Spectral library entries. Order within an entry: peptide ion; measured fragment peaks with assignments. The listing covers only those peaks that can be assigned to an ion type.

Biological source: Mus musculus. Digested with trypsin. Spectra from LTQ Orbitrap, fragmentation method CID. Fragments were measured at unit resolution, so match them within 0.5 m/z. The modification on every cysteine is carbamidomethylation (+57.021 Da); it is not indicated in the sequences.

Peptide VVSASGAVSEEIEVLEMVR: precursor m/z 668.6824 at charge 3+
405.4 360 y(3)
534.3 928 y(4)
535.3 346 y(4) isotope
572.4 349 b(7)
630.0 499 b(13)^2+
647.4 515 y(5)
679.5 614 b(14)^2+
717.4 429 y(12)^2+
735.9 476 b(15)^2+
746.6 405 y(6)
800.6 682 b(16)^2+
866.3 597 b(17)^2+
887.5 420 b(10)
903.5 470 y(17)^2+
915.7 999 b(18)^2+
Confidence: 99%

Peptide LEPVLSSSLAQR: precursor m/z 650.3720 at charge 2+
243.2 24 b(2)
374.3 27 y(3)
439.3 21 b(4)
487.5 22 y(4)
529.4 999 y(10)^2+
534.4 108 b(5)-H2O
535.5 25 b(5)-H2O isotope
552.3 71 b(5)
639.4 44 b(6)
661.5 45 y(6)
726.6 32 b(7)
730.6 25 y(7)-H2O
748.6 94 y(7)
861.6 87 y(8)
997.8 31 b(10)
1057.7 145 y(10)
1125.8 28 b(11)
Confidence: 90%

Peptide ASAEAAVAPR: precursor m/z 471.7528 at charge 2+
175.2 522 y(1)
272.2 938 y(2)
343.4 999 y(3)
430.3 429 b(5)
442.4 570 y(4)
443.4 173 y(4) isotope
462.7 516 p-H2O^2+
501.3 265 b(6)
513.4 354 y(5)
514.4 164 y(5) isotope
584.4 242 y(6)
600.4 835 b(7)
601.4 316 b(7) isotope
671.3 621 b(8)
Confidence: 99%